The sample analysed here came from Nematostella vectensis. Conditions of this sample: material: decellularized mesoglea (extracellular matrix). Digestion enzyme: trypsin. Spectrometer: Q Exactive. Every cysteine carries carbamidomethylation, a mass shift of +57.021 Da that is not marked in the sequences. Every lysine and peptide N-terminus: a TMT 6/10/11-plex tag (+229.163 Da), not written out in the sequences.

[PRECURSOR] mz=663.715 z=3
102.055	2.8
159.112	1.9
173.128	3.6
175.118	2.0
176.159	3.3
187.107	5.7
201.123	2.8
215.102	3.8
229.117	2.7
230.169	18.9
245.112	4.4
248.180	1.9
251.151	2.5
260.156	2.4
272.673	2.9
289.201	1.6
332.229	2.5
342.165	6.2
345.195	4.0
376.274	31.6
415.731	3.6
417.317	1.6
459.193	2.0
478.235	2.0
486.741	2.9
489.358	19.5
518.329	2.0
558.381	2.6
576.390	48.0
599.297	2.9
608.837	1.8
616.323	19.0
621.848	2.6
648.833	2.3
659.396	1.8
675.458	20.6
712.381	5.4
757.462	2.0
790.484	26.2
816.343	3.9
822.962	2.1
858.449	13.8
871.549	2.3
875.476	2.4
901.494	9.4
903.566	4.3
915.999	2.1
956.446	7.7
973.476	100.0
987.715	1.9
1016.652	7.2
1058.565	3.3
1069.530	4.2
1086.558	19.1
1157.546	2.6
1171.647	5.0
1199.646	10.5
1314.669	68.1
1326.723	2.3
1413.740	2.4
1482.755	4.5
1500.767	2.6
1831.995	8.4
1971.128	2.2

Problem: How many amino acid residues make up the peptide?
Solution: Peptide length = 13 residues.

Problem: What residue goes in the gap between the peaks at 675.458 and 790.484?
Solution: Difference 115.026, in line with aspartate (D) (residue mass 115.027).

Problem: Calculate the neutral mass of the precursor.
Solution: Using (m/z − 1.00728) × 3, the mass is 1988.123 Da.

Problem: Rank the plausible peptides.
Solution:
1. DRDLEDLLDVSLK, probability 0.99

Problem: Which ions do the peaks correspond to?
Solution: immonium E at 102.055; internal-VS-CO at 159.112; internal-SL-CO at 173.128; internal-VS at 187.107; internal-SL at 201.123; internal-DV at 215.102; internal-DL at 229.117; whole tag at 230.169; b2++ at 251.151; b1 at 345.195; y1 at 376.274; b6-H2O++ at 478.235; y2 at 489.358; y3-H2O at 558.381; y3 at 576.390; b3-NH3 at 599.297; b3 at 616.323; b9-H2O++ at 648.833; y4 at 675.458; b4-NH3 at 712.381; y5 at 790.484; y12++ at 822.962; b5 at 858.449; y6 at 903.566; b6-NH3 at 956.446; b6 at 973.476; y7 at 1016.652; a7 at 1058.565; b7-NH3 at 1069.530; b7 at 1086.558; a8 at 1171.647; b8 at 1199.646; b9 at 1314.669; b10 at 1413.740; b11-H2O at 1482.755; b11 at 1500.767

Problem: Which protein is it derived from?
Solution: Letm1 RBD domain-containing protein (NEMVEDRAFT_v1g241397, A7RXP3), residues 201 to 213.

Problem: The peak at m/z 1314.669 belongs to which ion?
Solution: m/z 1314.669 = b9; the first 9 residues (DRDLEDLLD), charge 1+.

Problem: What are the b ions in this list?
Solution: b1, b2, b3, b5, b6, b7, b8, b9, b10 and b11.

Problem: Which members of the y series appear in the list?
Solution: y1, y2, y3, y4, y5, y6, y7 and y12.